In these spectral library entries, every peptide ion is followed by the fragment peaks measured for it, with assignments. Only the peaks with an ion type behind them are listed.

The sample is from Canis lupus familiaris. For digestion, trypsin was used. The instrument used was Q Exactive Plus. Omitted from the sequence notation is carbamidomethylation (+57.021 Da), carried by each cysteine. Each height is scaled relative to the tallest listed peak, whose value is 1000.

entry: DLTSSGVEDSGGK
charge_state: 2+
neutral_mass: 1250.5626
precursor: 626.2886
1) 88.0398 / 33 "a1"
2) 102.0554 / 30 "Imm-E"
3) 129.1023 / 156 "y1-18"
4) 147.1129 / 85 "y1"
5) 157.0973 / 23 "internal-GV"
6) 161.0918 / 87 "internal-TS-28"
7) 171.0762 / 81 "internal-TS-18"
8) 189.0871 / 78 "internal-TS"
9) 201.1234 / 1000 "a2"
10) 204.1340 / 59 "y2"
11) 215.1387 / 22 "internal-LT"
12) 229.1182 / 358 "b2"
13) 261.1559 / 119 "y3"
14) 286.1402 / 35 "internal-GVE"
15) 312.1548 / 86 "b3-18"
16) 330.1664 / 71 "b3"
17) 346.1708 / 26 "y7^2"
18) 348.1878 / 237 "y4"
19) 399.1908 / 40 "b4-18"
20) 409.1860 / 20 "y9-18^2"
21) 463.2142 / 145 "y5"
22) 574.2419 / 45 "y6-18"
23) 592.2577 / 165 "y6"
24) 691.3304 / 62 "y7"
25) 748.3478 / 204 "y8"
26) 835.3787 / 262 "y9"
27) 922.4119 / 202 "y10"
28) 1023.4591 / 152 "y11"
$$$$
Conf.: 0.99

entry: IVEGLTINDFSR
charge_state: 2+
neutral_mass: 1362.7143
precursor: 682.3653
1) 102.0554 / 51 "Imm-E"
2) 120.0809 / 58 "Imm-F"
3) 175.1189 / 1000 "y1"
4) 185.1647 / 868 "a2"
5) 213.1596 / 384 "b2"
6) 254.1497 / 236 "internal-GLT-18"
7) 272.1589 / 81 "internal-GLT"
8) 300.1553 / 74 "internal-EGL"
9) 399.2245 / 50 "b4"
10) 409.2192 / 249 "y3"
11) 524.2448 / 49 "y4"
12) 638.2893 / 221 "y5"
13) 751.3724 / 174 "y6"
14) 852.4194 / 390 "y7"
15) 965.5034 / 103 "y8"
16) 1022.5238 / 375 "y9"
17) 1133.5537 / 98 "y10-18"
18) 1151.5695 / 481 "y10"
19) 1250.6287 / 60 "y11"
$$$$
Conf.: 0.99

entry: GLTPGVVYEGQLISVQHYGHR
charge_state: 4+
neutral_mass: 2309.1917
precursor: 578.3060
1) 171.1130 / 371 "b2"
2) 175.1191 / 417 "y1"
3) 186.0874 / 258 "internal-GQ"
4) 201.1237 / 124 "internal-IS"
5) 228.1345 / 111 "internal-VQ"
6) 254.1495 / 463 "b3-18"
7) 265.1180 / 99 "internal-YE-28"
8) 272.1601 / 134 "b3"
9) 293.1122 / 118 "internal-YE"
10) 297.1193 / 150 "internal-EGQ-18"
11) 299.1724 / 143 "internal-GQL"
12) 315.1302 / 67 "internal-EGQ"
13) 353.2178 / 194 "internal-PGVV"
14) 369.1997 / 246 "y3"
15) 448.7295 / 85 "y7^2"
16) 507.2910 / 117 "b6-18"
17) 532.2639 / 322 "y4"
18) 605.3294 / 145 "y10^2"
19) 669.3205 / 434 "y5"
20) 797.3791 / 393 "y6"
21) 896.4481 / 194 "y7"
22) 983.4808 / 1000 "y8"
23) 1096.5625 / 260 "y9"
24) 1209.6492 / 108 "y10"
25) 1394.7258 / 152 "y12"
$$$$
Conf.: 0.99

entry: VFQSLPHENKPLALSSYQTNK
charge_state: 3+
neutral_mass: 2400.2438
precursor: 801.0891
1) 183.1490 / 280 "internal-LP-28"
2) 201.1240 / 94 "internal-SL"
3) 207.1246 / 100 "internal-PH-28"
4) 211.1438 / 166 "internal-LP"
5) 216.0981 / 255 "internal-QS"
6) 219.1494 / 1000 "a2"
7) 235.1190 / 713 "internal-PH"
8) 247.1442 / 440 "b2"
9) 261.1557 / 278 "y2"
10) 267.1093 / 104 "internal-HE"
11) 276.1342 / 423 "internal-FQ"
12) 282.1810 / 319 "internal-PLA"
13) 292.1299 / 92 "internal-YQ"
14) 311.1720 / 176 "internal-QSL-18"
15) 329.1818 / 106 "internal-QSL"
16) 362.2041 / 364 "y3"
17) 363.1676 / 116 "internal-FQS"
18) 364.1619 / 239 "internal-PHE"
19) 375.2030 / 270 "b3"
20) 444.2237 / 191 "b4-18"
21) 462.2363 / 152 "b4"
22) 478.2043 / 192 "internal-PHEN"
23) 490.2634 / 154 "y4"
24) 509.2489 / 116 "internal-HENK"
25) 606.3008 / 486 "internal-PHENK"
26) 653.3250 / 166 "y5"
27) 740.3600 / 268 "y6"
28) 827.3881 / 549 "y7"
29) 940.4742 / 399 "y8"
30) 1011.5122 / 393 "y9"
31) 1124.5884 / 134 "y10"
32) 1203.6453 / 78 "y11-18"
33) 1221.6466 / 829 "y11"
34) 1349.7502 / 100 "y12"
35) 1463.7983 / 115 "y13"
36) 1592.8319 / 93 "y14"
37) 1729.8990 / 159 "y15"
38) 1826.9432 / 688 "y16"
39) 2138.1040 / 190 "y19-17"
$$$$
Conf.: 0.99

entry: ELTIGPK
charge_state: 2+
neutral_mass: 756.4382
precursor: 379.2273
1) 70.0658 / 392 "Imm-P"
2) 74.0606 / 289 "Imm-T"
3) 84.0449 / 143 "Imm-E-18"
4) 84.0813 / 236 "Imm-K-17"
5) 86.0969 / 1000 "Imm-L/I"
6) 101.1077 / 28 "Imm-K"
7) 102.0553 / 103 "a1"
8) 127.0866 / 139 "internal-GP-28"
9) 129.1023 / 229 "y1-18"
10) 143.1179 / 19 "internal-IG-28"
11) 147.1128 / 197 "y1"
12) 155.0814 / 202 "internal-GP"
13) 171.1126 / 17 "internal-IG"
14) 215.1390 / 191 "a2"
15) 225.1225 / 51 "b2-18"
16) 244.1655 / 349 "y2"
17) 301.1870 / 680 "y3"
18) 326.1701 / 69 "b3-18"
19) 414.2714 / 106 "y4"
20) 515.3185 / 171 "y5"
21) 628.4001 / 17 "y6"
$$$$
Conf.: 0.98